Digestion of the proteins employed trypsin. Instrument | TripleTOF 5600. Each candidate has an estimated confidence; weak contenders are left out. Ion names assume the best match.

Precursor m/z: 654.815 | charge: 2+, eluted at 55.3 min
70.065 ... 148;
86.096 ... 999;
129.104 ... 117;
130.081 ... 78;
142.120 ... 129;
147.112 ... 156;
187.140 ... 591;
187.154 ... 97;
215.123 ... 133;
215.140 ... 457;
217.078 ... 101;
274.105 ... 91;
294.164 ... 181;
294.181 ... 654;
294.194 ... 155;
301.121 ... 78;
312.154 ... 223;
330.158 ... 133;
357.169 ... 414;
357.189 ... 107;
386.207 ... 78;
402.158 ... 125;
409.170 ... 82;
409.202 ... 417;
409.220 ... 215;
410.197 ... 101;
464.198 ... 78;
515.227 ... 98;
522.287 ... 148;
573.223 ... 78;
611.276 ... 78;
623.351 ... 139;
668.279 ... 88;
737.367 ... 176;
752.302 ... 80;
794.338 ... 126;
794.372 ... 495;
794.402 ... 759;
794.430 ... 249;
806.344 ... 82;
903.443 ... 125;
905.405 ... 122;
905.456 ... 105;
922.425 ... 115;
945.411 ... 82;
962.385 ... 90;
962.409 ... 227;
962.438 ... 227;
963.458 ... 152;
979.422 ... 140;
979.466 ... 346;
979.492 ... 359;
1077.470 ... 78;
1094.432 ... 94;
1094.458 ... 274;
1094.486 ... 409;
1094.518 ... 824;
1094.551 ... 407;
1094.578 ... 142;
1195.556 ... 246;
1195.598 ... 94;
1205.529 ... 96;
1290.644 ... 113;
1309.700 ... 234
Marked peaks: y1 at 147.11, y2 at 294.18, y3 at 409.20, y4 at 522.29, y5 at 623.35, y6 at 737.37, y7 at 794.40, y9 at 979.49, y10 at 1094.52, y11 at 1195.56, b2 at 215.14, b3 at 330.16, b5 at 515.23, y1-H2O at 129.10, y1-NH3 at 130.08, y8-NH3 at 905.46, y9-NH3 at 962.44, y10-NH3 at 1077.47, b3-H2O at 312.15, b7-H2O at 668.28, a2 at 187.14, int(TD) at 217.08, int(TDG) at 274.11, int(GNTI) at 386.21, int(TDGQ) at 402.16, L/I immonium at 86.10
Best candidate: LTDGQGNTIDFK
Conf.: 99%
PTMs: none
Chemical formula: C56H89N15O21
Explained intensity: 54%
Bonds covered: 10 of 11
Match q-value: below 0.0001
From protein: ATPase AAA-2 domain protein (Lreu_0045, A5VHJ7)
Taxon: Limosilactobacillus reuteri
Observed mass: 1307.615 Da